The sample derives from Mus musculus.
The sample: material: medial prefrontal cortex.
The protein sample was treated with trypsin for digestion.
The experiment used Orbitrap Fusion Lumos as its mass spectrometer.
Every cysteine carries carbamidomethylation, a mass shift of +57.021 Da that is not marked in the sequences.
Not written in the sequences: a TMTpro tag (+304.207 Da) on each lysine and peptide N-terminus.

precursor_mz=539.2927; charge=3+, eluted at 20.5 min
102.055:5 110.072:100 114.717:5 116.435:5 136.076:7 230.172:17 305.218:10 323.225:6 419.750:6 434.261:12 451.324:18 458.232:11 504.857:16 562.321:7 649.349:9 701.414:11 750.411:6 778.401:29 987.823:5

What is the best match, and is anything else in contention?
EQSEHYSK
Assignment confidence: 99%

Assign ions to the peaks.
* 110.07 = imm(H)
* 778.40 = b_4
* 451.32 = y_1
* 434.26 = b_1
* 458.23 = b_5++
* 305.22 = tag ion
* 649.35 = b_3
* 562.32 = b_2
* 136.08 = imm(Y)
* 102.06 = imm(E)